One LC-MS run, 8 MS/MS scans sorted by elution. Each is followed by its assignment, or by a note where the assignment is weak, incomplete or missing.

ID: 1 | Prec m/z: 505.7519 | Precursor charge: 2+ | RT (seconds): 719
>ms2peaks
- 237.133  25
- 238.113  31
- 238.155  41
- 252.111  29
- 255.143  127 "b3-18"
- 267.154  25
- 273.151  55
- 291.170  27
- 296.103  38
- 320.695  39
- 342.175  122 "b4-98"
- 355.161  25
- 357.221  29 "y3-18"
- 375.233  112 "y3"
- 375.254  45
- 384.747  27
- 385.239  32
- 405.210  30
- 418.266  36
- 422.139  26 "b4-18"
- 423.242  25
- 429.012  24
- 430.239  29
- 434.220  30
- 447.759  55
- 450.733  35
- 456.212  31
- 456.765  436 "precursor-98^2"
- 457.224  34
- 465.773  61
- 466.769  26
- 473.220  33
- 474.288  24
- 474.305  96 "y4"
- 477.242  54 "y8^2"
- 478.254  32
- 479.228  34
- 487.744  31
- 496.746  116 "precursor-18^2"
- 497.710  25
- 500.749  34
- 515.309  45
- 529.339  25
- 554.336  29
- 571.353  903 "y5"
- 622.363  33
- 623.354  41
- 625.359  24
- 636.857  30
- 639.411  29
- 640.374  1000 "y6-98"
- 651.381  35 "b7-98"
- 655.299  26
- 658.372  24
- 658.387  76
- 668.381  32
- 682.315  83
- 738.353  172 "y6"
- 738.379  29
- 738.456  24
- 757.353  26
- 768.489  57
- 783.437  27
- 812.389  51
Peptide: GSKS[Phospho]PVISR [firm, 99%]
Matched intensity: 64% | Cleavages seen: 5 of 8 | Observed mass: 1009.489 Da | Order not shown by the fragments: S2-K3, I7-R9

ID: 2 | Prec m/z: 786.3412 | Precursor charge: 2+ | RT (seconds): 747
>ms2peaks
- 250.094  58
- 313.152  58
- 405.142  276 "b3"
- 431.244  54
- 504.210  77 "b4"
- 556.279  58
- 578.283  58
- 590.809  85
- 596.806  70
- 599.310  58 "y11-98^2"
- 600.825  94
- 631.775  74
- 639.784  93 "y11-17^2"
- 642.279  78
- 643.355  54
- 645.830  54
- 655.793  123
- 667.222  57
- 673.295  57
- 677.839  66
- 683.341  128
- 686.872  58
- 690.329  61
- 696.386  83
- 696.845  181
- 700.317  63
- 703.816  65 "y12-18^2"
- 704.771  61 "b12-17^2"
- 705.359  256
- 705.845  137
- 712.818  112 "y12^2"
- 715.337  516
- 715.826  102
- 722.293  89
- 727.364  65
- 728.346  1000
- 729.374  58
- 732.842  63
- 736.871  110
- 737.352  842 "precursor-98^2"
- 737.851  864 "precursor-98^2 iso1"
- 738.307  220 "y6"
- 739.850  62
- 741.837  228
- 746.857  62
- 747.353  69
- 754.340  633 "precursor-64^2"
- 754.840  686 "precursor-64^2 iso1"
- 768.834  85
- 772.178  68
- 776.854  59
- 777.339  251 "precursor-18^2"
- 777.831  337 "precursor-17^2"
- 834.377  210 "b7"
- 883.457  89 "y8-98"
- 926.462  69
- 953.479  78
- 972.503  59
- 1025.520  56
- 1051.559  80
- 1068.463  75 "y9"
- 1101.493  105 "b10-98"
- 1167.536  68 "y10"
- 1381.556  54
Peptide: M[Oxidation]EQVSSRPTS[Phospho]PEK [good, 85%]; alternatively M[Oxidation]EQVSSRPT[Phospho]SPEK [speculative, 15%]
Matched intensity: 50% | Cleavages seen: 4 of 12 | Observed mass: 1570.668 Da | Order not shown by the fragments: E2-Q3, S5-R7, P8-K13

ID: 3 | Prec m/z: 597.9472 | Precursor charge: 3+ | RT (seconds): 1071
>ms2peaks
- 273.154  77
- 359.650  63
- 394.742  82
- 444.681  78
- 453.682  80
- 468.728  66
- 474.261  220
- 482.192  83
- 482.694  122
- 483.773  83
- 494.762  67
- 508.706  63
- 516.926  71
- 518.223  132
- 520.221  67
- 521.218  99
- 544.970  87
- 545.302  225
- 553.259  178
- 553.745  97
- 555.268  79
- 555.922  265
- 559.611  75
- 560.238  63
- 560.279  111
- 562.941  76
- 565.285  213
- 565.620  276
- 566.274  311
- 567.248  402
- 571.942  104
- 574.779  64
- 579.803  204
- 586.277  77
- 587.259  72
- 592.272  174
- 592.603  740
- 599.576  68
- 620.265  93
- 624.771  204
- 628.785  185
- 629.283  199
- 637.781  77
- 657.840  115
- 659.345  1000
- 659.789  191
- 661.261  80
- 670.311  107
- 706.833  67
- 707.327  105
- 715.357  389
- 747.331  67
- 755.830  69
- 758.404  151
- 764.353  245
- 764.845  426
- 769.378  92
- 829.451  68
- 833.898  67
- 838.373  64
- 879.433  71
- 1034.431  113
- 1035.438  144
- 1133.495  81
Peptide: none found
Observed mass: 1790.820 Da

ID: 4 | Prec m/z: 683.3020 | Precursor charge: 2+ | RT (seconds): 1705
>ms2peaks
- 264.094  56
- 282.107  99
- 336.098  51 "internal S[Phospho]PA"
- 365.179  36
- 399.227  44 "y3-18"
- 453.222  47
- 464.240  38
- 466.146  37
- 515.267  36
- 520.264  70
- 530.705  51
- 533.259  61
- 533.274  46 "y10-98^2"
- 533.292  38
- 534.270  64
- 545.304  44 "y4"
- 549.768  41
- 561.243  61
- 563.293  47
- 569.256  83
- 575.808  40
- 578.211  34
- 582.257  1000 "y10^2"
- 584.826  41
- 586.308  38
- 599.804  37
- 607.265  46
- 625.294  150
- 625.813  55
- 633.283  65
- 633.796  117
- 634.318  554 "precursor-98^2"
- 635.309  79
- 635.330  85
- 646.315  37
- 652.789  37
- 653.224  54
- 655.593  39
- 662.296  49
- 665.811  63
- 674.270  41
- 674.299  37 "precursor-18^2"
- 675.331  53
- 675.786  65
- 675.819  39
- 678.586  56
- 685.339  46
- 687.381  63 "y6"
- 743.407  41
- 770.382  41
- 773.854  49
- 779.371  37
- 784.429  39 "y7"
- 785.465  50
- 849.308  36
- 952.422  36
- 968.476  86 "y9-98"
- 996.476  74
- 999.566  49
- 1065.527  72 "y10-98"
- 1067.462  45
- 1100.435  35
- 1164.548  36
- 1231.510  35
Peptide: TTPDS[Phospho]PAAQLER [fair, 75%]
Observed mass: 1364.589 Da

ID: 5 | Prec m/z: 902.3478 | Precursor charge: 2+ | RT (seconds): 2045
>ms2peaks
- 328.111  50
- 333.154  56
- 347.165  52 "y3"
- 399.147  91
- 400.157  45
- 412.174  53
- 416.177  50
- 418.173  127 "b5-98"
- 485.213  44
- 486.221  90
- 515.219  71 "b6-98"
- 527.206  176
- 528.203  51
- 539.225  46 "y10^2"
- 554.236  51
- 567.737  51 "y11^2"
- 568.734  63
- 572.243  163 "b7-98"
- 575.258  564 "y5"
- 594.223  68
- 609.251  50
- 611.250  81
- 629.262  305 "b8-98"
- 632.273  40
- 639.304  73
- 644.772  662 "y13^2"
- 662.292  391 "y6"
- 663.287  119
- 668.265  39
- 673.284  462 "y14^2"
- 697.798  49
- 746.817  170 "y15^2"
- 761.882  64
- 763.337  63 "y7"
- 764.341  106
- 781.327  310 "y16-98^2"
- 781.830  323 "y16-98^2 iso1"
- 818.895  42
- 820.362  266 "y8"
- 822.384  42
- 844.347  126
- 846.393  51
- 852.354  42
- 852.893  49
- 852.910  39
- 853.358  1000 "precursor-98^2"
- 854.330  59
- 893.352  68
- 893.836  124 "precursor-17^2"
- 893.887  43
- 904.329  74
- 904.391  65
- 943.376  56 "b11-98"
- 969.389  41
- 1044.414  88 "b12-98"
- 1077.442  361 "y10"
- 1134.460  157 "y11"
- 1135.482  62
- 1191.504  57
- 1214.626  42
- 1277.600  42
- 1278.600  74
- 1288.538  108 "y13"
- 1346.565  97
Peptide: SGS[Phospho]FGPGGPC[Carbamidomethyl]GTSPMDGR [good, 85%]; alternatively S[Phospho]GSFGPGGPC[Carbamidomethyl]GTSPMDGR [speculative, 15%]
Matched intensity: 69% | Cleavages seen: 10 of 17 | Observed mass: 1802.681 Da | Order not shown by the fragments: S1-S3, P6-G7, P9-C10, P14-M15, D16-R18

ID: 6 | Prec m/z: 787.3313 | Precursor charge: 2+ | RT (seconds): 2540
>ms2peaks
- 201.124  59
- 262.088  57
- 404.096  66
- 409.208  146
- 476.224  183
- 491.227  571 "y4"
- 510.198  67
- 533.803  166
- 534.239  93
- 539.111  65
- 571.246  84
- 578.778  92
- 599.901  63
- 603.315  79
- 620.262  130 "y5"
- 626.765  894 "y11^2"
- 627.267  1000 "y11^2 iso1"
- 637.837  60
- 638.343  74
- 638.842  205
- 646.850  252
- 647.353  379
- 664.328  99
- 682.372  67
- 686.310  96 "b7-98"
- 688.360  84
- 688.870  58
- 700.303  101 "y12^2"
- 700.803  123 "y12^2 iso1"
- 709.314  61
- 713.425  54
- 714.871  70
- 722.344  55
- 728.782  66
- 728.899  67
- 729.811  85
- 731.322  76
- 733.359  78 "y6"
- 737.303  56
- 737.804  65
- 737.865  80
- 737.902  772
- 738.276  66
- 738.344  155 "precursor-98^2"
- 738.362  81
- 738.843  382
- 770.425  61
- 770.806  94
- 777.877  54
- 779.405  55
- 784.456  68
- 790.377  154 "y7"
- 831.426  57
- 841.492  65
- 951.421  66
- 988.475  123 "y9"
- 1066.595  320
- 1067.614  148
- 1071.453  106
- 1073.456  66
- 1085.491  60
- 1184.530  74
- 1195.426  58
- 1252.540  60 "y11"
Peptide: SSFPS[Phospho]PTGLEPSC[Carbamidomethyl]K [firm, 99%]
Matched intensity: 37% | Cleavages seen: 7 of 13 | Observed mass: 1572.648 Da | Order not shown by the fragments: P4-S5, P6-T7, P11-K14

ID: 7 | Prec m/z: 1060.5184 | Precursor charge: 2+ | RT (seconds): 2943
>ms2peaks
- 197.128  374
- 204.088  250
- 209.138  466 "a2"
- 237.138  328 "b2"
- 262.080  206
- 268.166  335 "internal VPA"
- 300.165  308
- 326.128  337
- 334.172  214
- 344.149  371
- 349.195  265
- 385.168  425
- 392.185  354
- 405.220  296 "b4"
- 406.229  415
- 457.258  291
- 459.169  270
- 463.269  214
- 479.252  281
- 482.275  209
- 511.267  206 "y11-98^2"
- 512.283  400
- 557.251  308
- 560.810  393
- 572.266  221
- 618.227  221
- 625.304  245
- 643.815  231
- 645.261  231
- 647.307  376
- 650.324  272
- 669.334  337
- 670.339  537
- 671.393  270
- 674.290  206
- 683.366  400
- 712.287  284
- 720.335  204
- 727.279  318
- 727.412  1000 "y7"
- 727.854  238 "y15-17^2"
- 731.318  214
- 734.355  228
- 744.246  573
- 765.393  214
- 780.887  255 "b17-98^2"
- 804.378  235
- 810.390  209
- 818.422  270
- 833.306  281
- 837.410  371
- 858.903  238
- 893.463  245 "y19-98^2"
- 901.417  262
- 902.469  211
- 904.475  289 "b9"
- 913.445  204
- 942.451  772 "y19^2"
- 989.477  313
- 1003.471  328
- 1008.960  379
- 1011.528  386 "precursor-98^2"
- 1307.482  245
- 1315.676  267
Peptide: HVPAPFPGTPGPAS[Phospho]PPAFPAK [tentative, 45%]
Observed mass: 2119.022 Da

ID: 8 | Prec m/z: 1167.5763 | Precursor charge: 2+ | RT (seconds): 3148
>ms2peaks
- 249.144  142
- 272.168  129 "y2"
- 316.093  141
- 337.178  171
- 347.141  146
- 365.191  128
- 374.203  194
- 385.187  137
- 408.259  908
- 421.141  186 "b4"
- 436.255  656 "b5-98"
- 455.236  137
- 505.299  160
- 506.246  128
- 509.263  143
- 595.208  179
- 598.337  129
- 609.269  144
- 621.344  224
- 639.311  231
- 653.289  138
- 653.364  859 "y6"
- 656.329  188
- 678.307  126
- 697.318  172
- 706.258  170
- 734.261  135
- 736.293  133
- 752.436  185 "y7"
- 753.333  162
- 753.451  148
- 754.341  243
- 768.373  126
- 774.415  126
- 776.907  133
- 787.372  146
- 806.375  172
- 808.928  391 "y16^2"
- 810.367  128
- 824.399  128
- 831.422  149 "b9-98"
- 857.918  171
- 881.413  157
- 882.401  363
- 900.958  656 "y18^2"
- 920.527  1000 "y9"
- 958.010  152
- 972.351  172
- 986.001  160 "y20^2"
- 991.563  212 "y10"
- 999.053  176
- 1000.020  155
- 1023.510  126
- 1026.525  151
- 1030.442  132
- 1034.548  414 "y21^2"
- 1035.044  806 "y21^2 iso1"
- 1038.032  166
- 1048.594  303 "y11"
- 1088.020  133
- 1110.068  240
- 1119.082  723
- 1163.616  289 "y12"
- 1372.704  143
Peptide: VS[Phospho]PGLPSPNLEN[Deamidated]GAPAVGPVQPR [good, 90%]
Matched intensity: 41% | Cleavages seen: 12 of 22 | Observed mass: 2333.138 Da | Order not shown by the fragments: V1-S2, P6-S7, P8-E11, P15-A16, G18-Q21, P22-R23

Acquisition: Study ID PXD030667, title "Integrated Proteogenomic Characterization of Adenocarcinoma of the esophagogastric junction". The sample analysed here came from Homo sapiens. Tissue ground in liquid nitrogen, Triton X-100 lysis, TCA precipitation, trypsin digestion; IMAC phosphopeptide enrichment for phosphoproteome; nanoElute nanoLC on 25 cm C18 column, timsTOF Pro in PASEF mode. Digested with trypsin.